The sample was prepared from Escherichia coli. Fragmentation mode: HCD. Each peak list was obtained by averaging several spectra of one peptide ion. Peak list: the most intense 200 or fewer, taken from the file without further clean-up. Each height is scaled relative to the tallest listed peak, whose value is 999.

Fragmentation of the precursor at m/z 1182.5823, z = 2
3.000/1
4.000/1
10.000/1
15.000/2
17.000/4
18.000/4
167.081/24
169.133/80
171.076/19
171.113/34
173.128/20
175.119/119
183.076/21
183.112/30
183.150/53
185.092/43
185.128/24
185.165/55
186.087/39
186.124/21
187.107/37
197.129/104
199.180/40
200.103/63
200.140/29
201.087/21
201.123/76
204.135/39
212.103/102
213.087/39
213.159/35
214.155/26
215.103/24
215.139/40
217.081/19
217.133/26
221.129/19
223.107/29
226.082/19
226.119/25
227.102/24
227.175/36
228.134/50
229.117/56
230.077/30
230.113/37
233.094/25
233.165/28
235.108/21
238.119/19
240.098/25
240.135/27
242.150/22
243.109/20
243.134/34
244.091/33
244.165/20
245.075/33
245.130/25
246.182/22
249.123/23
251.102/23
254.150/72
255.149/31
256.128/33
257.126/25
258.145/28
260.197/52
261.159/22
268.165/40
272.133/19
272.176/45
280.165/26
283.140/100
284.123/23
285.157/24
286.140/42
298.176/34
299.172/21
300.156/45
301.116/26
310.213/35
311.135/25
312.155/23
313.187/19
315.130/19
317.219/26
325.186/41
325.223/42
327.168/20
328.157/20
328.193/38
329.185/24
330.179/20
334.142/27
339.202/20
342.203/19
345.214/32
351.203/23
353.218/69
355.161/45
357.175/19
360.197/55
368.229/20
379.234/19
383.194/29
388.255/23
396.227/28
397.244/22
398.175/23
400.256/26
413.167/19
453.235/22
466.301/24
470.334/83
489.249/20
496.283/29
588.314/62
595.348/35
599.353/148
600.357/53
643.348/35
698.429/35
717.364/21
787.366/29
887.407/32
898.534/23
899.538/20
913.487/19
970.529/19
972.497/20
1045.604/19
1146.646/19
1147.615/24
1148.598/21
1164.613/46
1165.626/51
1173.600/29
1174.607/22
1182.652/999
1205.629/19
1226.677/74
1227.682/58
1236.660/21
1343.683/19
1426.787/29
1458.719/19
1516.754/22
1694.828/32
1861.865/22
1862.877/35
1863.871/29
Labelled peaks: 183.076 b2-NH3 | 200.103 b2 | 260.197 y2 | 300.156 a3 | 311.135 b3-NH3 | 328.157 b3 | 470.334 y4 | 1148.598 y10 | 1173.600 precursor-H2O++ | 1205.629 y11
Match: AQQAMQLMQEGN(deam)YTDALPLLK (confidence 55%) or other (confidence 45%)